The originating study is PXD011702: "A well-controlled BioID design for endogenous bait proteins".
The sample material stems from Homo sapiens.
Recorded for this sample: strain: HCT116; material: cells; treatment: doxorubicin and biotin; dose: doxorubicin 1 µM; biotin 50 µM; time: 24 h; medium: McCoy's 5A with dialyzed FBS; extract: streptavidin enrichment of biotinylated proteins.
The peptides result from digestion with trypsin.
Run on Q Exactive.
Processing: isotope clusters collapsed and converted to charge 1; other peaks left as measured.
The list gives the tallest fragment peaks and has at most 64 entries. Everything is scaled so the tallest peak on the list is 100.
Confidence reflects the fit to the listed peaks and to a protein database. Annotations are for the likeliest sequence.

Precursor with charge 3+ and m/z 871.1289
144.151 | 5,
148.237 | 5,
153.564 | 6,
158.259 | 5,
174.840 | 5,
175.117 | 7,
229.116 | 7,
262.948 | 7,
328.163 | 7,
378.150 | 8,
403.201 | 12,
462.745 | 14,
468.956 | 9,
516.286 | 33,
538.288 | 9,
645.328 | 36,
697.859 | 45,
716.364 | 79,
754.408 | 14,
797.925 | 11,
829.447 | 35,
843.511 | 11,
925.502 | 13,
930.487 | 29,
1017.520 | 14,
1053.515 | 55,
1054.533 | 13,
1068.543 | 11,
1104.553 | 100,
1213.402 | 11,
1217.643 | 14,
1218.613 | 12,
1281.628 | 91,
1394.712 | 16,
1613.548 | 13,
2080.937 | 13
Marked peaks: 175.12 [y1], 403.20 [y4], 516.29 [y5], 645.33 [y6], 716.36 [y7], 829.45 [y8], 930.49 [y9], 1017.52 [y10], 1104.55 [y11], 1217.64 [y12], 462.75 [b10++], 1053.52 [b11], 1281.63 [b13], 1394.71 [b14], 697.86 [b14++], 754.41 [b15++], 797.93 [b16++], 229.12 [int. LD]
Best candidate: GGLRPGSLDAEIDLLSSTLAELNGGR - 99%
Calculated monoisotopic mass: 2610.3613 Da | Error: +1.4 ppm | Share of listed intensity explained: 79% | Bond coverage: 13 of 25 | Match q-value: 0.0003 | Source protein: Thyroid receptor-interacting protein 6 (TRIP6, Q15654) | Protein positions: 86-111 | Protein's organism: Homo sapiens | Precursor neutral mass: 2610.365 Da | Residues the ladder does not order: G1-A10, I12-D13, N23-G25